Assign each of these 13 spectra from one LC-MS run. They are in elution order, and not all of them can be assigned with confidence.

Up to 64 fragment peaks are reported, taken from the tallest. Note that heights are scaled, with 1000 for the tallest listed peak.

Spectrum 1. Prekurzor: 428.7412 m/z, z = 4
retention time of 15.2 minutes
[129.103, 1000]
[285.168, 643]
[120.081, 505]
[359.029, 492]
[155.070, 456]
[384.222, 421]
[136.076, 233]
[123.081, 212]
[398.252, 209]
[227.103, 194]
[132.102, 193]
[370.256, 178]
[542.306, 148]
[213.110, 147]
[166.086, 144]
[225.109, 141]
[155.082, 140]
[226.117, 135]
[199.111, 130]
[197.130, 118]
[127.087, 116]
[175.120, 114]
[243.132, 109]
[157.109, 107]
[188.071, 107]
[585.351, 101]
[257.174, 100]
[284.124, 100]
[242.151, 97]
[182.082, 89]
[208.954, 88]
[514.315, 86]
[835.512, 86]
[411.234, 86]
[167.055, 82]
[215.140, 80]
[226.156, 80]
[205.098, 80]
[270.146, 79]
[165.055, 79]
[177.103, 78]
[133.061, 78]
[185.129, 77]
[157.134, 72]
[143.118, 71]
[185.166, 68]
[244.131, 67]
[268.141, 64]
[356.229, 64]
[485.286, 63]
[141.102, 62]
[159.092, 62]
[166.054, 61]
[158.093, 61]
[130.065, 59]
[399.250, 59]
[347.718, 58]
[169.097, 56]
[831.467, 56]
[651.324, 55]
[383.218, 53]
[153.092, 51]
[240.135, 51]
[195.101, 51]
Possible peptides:
- RQLSGPELADKEKQL | probable
Interpreted peaks: 285.168 is b2, 398.252 is b3, 132.102 is y1, 370.256 is a3, 542.306 is b5, 243.132 is y2-NH3, 257.174 is a2, 242.151 is y2-H2O, 268.141 is b2-NH3, 485.286 is b4, 831.467 is y7

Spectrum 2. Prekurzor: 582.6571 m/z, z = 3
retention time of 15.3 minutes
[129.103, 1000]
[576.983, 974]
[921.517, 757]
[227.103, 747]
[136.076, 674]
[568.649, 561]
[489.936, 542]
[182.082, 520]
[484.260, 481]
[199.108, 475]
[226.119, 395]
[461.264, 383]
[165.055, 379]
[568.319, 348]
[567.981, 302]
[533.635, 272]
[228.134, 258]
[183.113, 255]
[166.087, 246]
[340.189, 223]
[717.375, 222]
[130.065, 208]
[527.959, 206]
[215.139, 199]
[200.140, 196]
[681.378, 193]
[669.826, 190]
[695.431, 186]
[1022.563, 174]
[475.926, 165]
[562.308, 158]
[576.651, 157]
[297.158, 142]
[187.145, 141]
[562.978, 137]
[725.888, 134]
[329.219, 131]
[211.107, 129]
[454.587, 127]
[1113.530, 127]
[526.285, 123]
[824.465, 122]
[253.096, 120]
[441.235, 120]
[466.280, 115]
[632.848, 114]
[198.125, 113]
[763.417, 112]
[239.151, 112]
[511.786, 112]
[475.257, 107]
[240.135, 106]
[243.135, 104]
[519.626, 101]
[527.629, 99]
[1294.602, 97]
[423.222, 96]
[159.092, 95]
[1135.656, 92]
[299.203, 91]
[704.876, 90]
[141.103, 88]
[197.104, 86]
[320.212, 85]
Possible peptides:
- GRIRRTNEAARADLF | possible
Interpreted peaks: 576.983 is prec-NH3^3, 166.087 is y1, 576.651 is prec-H2O^3, 725.888 is b13-NH3^2, 466.280 is b4-NH3, 632.848 is b11-NH3^2, 763.417 is y7, 197.104 is b2-NH3, 320.212 is b5^2

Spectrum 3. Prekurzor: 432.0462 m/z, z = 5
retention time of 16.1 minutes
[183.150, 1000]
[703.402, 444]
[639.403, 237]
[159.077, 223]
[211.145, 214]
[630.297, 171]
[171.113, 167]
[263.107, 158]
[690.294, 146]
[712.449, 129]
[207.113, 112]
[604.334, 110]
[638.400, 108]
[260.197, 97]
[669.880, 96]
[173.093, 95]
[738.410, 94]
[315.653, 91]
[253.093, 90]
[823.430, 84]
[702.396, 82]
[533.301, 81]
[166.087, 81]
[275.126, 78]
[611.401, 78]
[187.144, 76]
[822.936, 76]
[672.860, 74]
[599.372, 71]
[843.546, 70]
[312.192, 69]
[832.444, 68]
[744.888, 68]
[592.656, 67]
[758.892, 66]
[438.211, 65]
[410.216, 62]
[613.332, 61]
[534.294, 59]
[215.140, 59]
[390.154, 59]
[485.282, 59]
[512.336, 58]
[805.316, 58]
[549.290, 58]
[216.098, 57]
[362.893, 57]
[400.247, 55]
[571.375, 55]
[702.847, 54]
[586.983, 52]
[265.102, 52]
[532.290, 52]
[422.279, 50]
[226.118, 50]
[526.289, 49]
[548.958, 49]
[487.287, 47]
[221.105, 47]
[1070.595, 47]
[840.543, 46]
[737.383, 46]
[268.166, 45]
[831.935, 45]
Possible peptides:
- GIPITAQHHDDKTVRNIKL | probable
Interpreted peaks: 171.113 is b2, 260.197 is y2, 669.880 is y11^2, 738.410 is y12^2, 187.144 is y3^2, 843.546 is y7, 592.656 is y15^3, 362.893 is y9^3, 422.279 is y7^2, 268.166 is b3

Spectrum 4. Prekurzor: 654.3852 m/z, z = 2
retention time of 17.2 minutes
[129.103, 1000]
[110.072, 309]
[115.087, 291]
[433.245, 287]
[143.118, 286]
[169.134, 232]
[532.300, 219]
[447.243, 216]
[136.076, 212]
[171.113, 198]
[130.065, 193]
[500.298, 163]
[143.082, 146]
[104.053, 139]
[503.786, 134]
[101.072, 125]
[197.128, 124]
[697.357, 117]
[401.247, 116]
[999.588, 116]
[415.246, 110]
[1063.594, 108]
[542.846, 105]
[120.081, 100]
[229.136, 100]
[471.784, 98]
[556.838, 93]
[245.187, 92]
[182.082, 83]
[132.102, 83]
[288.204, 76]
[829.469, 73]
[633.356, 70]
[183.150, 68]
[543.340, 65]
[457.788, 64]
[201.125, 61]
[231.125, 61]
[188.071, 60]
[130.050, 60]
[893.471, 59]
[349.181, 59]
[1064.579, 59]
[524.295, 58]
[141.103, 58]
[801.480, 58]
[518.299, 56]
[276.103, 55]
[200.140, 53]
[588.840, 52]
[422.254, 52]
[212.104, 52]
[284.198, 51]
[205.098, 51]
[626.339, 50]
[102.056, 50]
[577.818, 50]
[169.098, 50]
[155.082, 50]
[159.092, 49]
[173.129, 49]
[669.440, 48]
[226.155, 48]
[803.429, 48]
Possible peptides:
- KHRAGM(ox)PVLGIL | confident
Interpreted peaks: 110.072 is imm. H, 532.300 is b10^2, 447.243 is b8^2, 104.053 is imm. M, 503.786 is b9^2, 697.357 is b6, 999.588 is b10-CH4SO, 1063.594 is b10, 245.187 is y2, 132.102 is y1, 633.356 is b6-CH4SO, 893.471 is b8, 349.181 is b6^2, 276.103 is AGM(ox) internal, 588.840 is b11^2, 284.198 is y3-H2O

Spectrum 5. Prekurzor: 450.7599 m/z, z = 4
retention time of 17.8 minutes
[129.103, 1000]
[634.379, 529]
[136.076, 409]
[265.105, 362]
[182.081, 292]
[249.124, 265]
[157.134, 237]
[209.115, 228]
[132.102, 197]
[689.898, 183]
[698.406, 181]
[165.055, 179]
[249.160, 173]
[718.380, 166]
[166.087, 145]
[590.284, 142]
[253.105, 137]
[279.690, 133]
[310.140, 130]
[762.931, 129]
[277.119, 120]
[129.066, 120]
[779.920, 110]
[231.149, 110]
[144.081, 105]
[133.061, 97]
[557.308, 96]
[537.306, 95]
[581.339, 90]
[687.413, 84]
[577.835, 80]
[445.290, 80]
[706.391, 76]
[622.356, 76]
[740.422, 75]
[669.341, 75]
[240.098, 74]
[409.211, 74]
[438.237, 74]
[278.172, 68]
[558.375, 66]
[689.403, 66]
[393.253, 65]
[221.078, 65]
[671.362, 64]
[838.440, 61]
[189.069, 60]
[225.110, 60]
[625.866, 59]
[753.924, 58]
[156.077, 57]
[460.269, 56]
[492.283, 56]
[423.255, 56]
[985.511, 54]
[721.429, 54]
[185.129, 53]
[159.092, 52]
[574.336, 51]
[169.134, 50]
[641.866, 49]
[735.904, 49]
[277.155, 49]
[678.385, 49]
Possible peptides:
- KFEQPVRIDEARKAL | probable
Interpreted peaks: 634.379 is y11^2, 132.102 is y1, 689.898 is y12-NH3^2, 698.406 is y12^2, 279.690 is y5^2, 762.931 is y13^2, 557.308 is b9^2, 581.339 is PVRID internal, 687.413 is y6, 558.375 is y5, 689.403 is y12-H2O^2, 625.866 is y11-NH3^2, 753.924 is y13-H2O^2, 423.255 is y11^3, 185.129 is y2-H2O

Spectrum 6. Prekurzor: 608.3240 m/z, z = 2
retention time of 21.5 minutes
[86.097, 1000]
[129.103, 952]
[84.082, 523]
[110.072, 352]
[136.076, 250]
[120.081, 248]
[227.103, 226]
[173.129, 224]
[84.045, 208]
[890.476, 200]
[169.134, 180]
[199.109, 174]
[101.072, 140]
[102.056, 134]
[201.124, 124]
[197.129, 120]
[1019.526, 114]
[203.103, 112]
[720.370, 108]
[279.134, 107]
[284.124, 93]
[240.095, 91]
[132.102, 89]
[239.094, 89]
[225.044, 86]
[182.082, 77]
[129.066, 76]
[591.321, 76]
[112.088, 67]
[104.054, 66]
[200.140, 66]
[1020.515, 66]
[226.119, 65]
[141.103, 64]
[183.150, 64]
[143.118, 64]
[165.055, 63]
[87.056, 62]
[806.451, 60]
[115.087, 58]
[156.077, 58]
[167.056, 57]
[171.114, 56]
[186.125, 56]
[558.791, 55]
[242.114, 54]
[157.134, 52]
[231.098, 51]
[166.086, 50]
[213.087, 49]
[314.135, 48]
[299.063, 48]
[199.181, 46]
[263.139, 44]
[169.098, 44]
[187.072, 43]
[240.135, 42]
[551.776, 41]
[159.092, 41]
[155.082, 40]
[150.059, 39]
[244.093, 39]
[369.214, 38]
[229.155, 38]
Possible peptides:
- VPEGIEGRVPY | confident
Interpreted peaks: 86.097 is imm. L/I, 136.076 is imm. Y, 84.045 is imm. E-H2O, 890.476 is y8, 169.134 is a2, 102.056 is imm. E, 197.129 is b2, 1019.526 is y9, 720.370 is y6, 279.134 is y2, 284.124 is PEG internal, 182.082 is y1, 591.321 is y5, 112.088 is imm. R-NH3, 558.791 is y10^2

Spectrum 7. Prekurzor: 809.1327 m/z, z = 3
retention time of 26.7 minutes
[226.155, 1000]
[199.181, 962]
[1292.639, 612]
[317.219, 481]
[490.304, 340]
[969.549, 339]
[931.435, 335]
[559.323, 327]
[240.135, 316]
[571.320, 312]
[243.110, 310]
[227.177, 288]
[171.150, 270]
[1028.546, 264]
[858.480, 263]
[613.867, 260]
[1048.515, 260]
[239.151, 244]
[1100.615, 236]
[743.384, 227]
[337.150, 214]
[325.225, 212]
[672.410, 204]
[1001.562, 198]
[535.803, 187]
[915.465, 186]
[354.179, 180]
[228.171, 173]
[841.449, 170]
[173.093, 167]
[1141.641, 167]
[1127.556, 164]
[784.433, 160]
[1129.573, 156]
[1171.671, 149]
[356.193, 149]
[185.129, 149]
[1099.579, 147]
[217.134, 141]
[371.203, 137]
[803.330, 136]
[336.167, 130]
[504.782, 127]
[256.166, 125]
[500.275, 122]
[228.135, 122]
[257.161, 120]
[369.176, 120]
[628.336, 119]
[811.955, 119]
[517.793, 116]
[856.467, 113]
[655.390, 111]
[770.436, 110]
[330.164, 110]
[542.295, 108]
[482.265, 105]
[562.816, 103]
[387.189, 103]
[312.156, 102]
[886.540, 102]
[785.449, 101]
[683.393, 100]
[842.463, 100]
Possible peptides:
- IIGDRQTGKTAIAVDTIINQKGL | confident
Interpreted peaks: 199.181 is a2, 317.219 is y3, 969.549 is b9, 559.323 is y5, 571.320 is b11^2, 227.177 is b2, 1100.615 is y10, 672.410 is y6, 1001.562 is y9, 535.803 is b10^2, 841.449 is b8, 1141.641 is b11, 784.433 is b7, 1171.671 is y11, 356.193 is INQ internal, 371.203 is NQK internal, 256.166 is AIA internal, 811.955 is b16-H2O^2, 655.390 is y6-NH3, 770.436 is b15^2, 330.164 is DTI internal, 542.295 is y5-NH3, 562.816 is b11-NH3^2, 387.189 is AVDT internal, 312.156 is DTI-H2O internal, 886.540 is y8, 683.393 is b6

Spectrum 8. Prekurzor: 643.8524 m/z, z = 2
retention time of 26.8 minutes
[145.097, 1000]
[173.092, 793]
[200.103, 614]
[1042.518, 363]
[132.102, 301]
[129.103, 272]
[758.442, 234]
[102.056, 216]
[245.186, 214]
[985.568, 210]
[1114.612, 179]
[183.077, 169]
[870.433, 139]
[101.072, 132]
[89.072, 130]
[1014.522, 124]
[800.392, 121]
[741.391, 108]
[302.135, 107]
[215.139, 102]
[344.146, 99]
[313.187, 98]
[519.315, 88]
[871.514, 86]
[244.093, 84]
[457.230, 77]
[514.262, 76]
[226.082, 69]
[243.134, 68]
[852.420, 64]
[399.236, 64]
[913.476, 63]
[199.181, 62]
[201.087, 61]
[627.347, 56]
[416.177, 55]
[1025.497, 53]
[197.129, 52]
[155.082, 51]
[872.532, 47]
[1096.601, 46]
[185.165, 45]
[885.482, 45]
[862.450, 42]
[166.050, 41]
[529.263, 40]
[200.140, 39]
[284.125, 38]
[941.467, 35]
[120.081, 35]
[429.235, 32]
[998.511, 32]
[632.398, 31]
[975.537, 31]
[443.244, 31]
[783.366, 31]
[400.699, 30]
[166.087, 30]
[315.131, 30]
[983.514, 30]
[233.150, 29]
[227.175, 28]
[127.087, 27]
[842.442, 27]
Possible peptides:
- TAENIDRIEIL | confident
Interpreted peaks: 145.097 is a2, 173.092 is b2, 1042.518 is b9, 132.102 is y1, 758.442 is y6, 102.056 is imm. E, 245.186 is y2, 985.568 is y8, 1114.612 is y9, 183.077 is AE-H2O internal, 1014.522 is a9, 800.392 is b7, 302.135 is b3, 215.139 is IE-CO internal, 244.093 is EN internal, 514.262 is DRIE internal, 226.082 is EN-H2O internal, 243.134 is IE internal, 399.236 is RIE internal, 913.476 is b8, 201.087 is AE internal, 416.177 is b4, 1025.497 is b9-NH3, 155.082 is b2-H2O, 1096.601 is y9-H2O, 885.482 is a8, 529.263 is b5, 284.125 is b3-H2O, 783.366 is b7-NH3, 400.699 is b7^2, 315.131 is AEN internal, 227.175 is y2-H2O

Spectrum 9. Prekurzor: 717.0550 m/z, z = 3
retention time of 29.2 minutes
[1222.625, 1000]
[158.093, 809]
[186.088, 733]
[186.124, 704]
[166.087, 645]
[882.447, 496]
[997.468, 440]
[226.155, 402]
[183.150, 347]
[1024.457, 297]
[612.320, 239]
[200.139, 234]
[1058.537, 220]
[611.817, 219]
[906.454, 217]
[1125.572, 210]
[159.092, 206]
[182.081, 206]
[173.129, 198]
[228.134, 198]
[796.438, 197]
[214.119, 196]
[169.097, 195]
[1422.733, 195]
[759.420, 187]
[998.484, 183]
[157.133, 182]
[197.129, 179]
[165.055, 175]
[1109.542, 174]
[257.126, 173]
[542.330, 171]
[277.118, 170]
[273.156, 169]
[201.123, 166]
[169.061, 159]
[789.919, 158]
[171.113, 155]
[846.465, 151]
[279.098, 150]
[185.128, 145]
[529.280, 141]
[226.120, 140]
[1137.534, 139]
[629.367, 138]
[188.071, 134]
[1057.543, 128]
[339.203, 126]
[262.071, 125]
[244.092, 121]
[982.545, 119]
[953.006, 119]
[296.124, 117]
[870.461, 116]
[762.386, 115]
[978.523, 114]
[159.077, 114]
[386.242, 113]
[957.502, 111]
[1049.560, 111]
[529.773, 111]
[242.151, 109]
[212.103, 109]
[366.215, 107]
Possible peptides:
- NASGKLGVSLPKDGRLEFNF | probable
Interpreted peaks: 1222.625 is y10, 158.093 is a2, 186.088 is b2, 166.087 is y1, 882.447 is y7, 997.468 is y8, 612.320 is y10^2 M+1, 611.817 is y10^2, 1125.572 is y9, 796.438 is b9-H2O, 1422.733 is y12, 273.156 is SGK internal, 169.061 is b2-NH3, 789.919 is y14^2, 846.465 is y15^2, 982.545 is y18^2, 386.242 is SGKL internal

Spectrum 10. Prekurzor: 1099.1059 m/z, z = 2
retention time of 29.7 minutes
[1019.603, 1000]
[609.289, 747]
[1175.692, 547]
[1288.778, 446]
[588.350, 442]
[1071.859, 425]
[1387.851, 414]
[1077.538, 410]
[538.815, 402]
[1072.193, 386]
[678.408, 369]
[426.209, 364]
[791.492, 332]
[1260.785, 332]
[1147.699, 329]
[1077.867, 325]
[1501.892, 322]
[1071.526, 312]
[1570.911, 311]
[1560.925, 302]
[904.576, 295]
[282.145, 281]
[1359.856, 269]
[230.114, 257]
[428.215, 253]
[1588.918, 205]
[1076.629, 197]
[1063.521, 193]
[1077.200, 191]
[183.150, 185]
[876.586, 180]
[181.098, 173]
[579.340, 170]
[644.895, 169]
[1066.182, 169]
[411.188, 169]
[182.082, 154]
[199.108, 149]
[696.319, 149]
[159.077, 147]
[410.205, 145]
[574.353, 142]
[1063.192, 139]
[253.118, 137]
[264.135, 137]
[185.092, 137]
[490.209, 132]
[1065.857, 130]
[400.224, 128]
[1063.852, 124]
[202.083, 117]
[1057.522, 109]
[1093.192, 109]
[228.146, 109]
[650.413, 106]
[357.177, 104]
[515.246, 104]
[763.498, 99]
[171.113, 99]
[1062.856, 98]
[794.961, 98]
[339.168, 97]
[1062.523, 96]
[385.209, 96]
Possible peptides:
- ARHTLVLIDGVIVNSPTTGAY | confident
Interpreted peaks: 1019.603 is b9, 609.289 is y6, 1175.692 is b11, 1288.778 is b12, 588.350 is b11^2, 1387.851 is b13, 538.815 is b10^2, 678.408 is b6, 791.492 is b7, 1260.785 is a12, 1147.699 is a11, 1501.892 is b14, 1570.911 is b15-H2O, 1560.925 is a15, 904.576 is b8, 1359.856 is a13, 230.114 is TGA internal, 428.215 is PTTGA internal, 1588.918 is b15, 1076.629 is b10, 876.586 is a8, 181.098 is PT-H2O internal, 579.340 is b5, 644.895 is b12^2, 411.188 is y4, 182.082 is y1, 199.108 is PT internal, 696.319 is y7, 159.077 is TG internal, 253.118 is y2, 185.092 is SP internal, 202.083 is NS internal, 228.146 is b2, 650.413 is a6, 357.177 is PTTG internal, 763.498 is a7, 171.113 is PT-CO internal, 794.961 is b15^2, 385.209 is IDGV internal

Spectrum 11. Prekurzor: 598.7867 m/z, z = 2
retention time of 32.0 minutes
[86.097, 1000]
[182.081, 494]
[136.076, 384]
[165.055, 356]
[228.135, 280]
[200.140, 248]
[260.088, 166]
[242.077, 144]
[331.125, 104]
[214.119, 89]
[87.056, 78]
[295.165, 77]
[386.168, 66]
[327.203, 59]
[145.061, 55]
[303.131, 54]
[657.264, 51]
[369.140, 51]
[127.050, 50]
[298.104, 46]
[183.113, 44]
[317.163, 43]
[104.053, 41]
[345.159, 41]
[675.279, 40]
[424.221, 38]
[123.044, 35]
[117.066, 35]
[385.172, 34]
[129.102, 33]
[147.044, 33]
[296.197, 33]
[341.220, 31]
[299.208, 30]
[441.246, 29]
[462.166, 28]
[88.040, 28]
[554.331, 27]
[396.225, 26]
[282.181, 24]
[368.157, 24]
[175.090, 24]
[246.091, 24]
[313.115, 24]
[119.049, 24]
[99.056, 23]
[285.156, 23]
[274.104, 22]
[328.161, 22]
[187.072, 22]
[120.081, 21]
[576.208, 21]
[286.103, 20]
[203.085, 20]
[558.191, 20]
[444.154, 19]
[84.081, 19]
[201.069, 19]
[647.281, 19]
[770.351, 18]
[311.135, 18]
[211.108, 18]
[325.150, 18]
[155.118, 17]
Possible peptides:
- GSDAMGGVINIY | confident
Interpreted peaks: 86.097 is imm. L/I, 182.081 is y1, 136.076 is imm. Y, 228.135 is IN internal, 200.140 is IN-CO internal, 260.088 is b3, 242.077 is b3-H2O, 331.125 is b4, 214.119 is GGV internal, 87.056 is imm. N, 295.165 is y2, 327.203 is VIN internal, 145.061 is b2, 303.131 is a4, 657.264 is b8-H2O, 127.050 is b2-H2O, 104.053 is imm. M, 345.159 is MGGV internal, 675.279 is b8, 117.066 is a2, 341.220 is INI internal, 462.166 is b5, 88.040 is imm. D, 175.090 is AM-CO internal, 246.091 is MGG internal, 313.115 is b4-H2O, 274.104 is SDA internal, 187.072 is DA internal, 576.208 is b7, 203.085 is AM internal, 444.154 is b5-H2O, 647.281 is a8, 770.351 is b9-H2O

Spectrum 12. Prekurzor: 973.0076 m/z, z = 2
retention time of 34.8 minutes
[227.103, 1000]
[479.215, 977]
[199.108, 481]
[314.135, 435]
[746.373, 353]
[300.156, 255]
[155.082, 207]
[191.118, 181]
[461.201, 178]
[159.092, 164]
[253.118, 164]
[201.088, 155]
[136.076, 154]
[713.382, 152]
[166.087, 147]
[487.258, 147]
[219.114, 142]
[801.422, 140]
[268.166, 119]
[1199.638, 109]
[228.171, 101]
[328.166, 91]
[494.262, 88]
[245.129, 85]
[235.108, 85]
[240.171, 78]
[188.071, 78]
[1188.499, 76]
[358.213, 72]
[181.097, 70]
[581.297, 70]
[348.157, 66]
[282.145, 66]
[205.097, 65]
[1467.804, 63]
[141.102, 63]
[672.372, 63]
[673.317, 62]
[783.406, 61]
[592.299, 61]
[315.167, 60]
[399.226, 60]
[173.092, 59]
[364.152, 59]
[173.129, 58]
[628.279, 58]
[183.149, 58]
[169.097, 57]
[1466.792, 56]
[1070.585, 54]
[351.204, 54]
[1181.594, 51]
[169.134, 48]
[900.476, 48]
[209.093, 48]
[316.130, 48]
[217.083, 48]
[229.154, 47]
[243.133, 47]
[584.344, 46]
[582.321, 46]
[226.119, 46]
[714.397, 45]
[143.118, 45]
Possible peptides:
- EAVVKGEPFLEPGLPESF | confident
Interpreted peaks: 479.215 is y4, 314.135 is PES internal, 746.373 is y7, 300.156 is b3, 461.201 is y4-H2O, 253.118 is y2, 201.088 is b2, 713.382 is b7, 166.087 is y1, 487.258 is EPFL internal, 268.166 is PGL internal, 1199.638 is b11, 494.262 is PGLPE internal, 235.108 is y2-H2O, 358.213 is PFL internal, 581.297 is PGLPES internal, 282.145 is b3-H2O, 1467.804 is b14 M+1, 592.299 is y5, 315.167 is KGE internal, 399.226 is b4, 173.092 is a2, 364.152 is y3-H2O, 1466.792 is b14, 1070.585 is b10, 584.344 is b6

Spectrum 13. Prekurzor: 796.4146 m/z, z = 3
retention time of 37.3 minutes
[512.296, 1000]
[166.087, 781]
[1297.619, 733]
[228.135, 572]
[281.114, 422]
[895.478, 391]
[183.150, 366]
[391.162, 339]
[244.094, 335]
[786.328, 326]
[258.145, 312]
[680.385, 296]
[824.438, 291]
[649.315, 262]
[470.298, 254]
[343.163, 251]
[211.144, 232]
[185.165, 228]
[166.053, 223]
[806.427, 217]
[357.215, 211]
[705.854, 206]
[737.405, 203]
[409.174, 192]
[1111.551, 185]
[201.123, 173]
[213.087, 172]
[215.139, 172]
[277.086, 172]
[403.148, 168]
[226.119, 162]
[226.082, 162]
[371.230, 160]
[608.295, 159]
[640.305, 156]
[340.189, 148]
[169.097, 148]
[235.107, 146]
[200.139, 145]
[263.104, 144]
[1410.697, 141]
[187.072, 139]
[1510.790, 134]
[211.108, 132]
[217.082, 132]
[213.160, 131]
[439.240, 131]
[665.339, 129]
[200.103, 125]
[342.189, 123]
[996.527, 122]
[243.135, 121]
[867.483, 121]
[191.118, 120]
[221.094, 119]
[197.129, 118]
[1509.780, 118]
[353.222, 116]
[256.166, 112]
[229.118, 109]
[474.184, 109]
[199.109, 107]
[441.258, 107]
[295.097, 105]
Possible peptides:
- NARVAPAGSATDADIVITGVVQDF | confident
Interpreted peaks: 512.296 is b5, 166.087 is y1, 1297.619 is b14, 228.135 is VQ internal, 281.114 is y2, 895.478 is b10, 391.162 is y3-H2O, 244.094 is QD internal, 258.145 is TGV internal, 680.385 is b7, 824.438 is b9, 649.315 is b14^2, 343.163 is VQD internal, 185.165 is IV-CO internal, 806.427 is b9-H2O, 357.215 is TGVV internal, 705.854 is b15^2, 737.405 is b8, 409.174 is y3, 1111.551 is b12, 201.123 is DI-CO internal, 215.139 is IT internal, 403.148 is TDAD internal, 226.119 is PAG internal, 371.230 is VITG internal, 640.305 is b14-H2O^2, 169.097 is AP internal, 200.139 is VQ-CO internal, 263.104 is y2-H2O, 1410.697 is b15, 187.072 is DA internal, 1510.790 is b16 M+1, 217.082 is TD internal, 213.160 is IV internal, 439.240 is b10-H2O^2, 342.189 is b3, 996.527 is b11, 867.483 is a10, 197.129 is IT-H2O internal, 1509.780 is b16, 256.166 is GVV internal, 229.118 is DI internal, 441.258 is b4

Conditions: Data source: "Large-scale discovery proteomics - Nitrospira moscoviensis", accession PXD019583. The sample was taken from Nitrospira moscoviensis. Experimental condition: strain: M-1; genome: NZ_CP011801.1; material: cells; medium: NOB mineral salts medium with nitrite; setting: membrane bioreactor, steady state; extract: membrane protein fraction (DDM solubilised). The proteins underwent chymotrypsin digestion. The mass spectrometer used for acquisition was Q Exactive.